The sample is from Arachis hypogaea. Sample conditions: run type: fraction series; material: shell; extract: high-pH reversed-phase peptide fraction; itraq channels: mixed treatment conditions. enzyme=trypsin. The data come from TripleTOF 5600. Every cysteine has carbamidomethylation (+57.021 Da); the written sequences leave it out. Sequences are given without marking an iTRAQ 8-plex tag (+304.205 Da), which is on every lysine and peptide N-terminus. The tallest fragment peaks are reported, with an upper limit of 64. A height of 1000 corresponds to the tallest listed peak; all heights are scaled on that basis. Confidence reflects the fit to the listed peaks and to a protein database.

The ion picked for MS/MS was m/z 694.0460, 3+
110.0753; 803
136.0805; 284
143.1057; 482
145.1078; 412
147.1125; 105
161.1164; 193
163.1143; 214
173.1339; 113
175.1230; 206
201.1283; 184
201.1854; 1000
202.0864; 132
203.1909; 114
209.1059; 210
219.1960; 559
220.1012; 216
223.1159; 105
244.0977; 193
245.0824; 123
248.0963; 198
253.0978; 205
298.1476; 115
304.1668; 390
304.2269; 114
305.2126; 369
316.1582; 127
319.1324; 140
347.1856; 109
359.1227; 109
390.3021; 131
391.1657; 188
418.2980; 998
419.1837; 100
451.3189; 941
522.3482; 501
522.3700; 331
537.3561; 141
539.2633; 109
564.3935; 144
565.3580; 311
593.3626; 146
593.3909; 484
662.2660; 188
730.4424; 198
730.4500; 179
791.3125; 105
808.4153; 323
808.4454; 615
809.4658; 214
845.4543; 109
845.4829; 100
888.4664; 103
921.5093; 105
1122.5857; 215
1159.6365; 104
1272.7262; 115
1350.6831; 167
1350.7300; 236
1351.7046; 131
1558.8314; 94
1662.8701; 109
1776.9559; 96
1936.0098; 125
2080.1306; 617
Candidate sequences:
#1 LFQDISNLDHAAK (99%)
Modified residues: only the fixed ones | Calculated monoisotopic mass: 2079.1574 Da | Precursor error: -19.8 ppm | Matched intensity: 32% | Cleavages seen: 9 of 12 | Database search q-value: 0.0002 | Residues whose order the peaks leave open: Q3-D4, S6-L8
Peak labels:
110.0753; 803 none
136.0805; 284 none
143.1057; 482 none
145.1078; 412 none
147.1125; 105 none
161.1164; 193 none
163.1143; 214 none
173.1339; 113 none
175.1230; 206 none
201.1283; 184 none
201.1854; 1000 none
202.0864; 132 none
203.1909; 114 none
209.1059; 210 none
219.1960; 559 none
220.1012; 216 none
223.1159; 105 none
244.0977; 193 none
245.0824; 123 none
248.0963; 198 none
253.0978; 205 none
298.1476; 115 none
304.1668; 390 none
304.2269; 114 none
305.2126; 369 whole tag
316.1582; 127 none
319.1324; 140 none
347.1856; 109 none
359.1227; 109 none
390.3021; 131 a1
391.1657; 188 none
418.2980; 998 b1
419.1837; 100 none
451.3189; 941 y1
522.3482; 501 y2
522.3700; 331 none
537.3561; 141 none
539.2633; 109 none
564.3935; 144 none
565.3580; 311 b2
593.3626; 146 none
593.3909; 484 y3
662.2660; 188 none
730.4424; 198 none
730.4500; 179 y4
791.3125; 105 none
808.4153; 323 none
808.4454; 615 b4
809.4658; 214 none
845.4543; 109 none
845.4829; 100 y5
888.4664; 103 none
921.5093; 105 none
1122.5857; 215 none
1159.6365; 104 y8
1272.7262; 115 y9
1350.6831; 167 none
1350.7300; 236 b9
1351.7046; 131 none
1558.8314; 94 b11
1662.8701; 109 y12
1776.9559; 96 none
1936.0098; 125 none
2080.1306; 617 none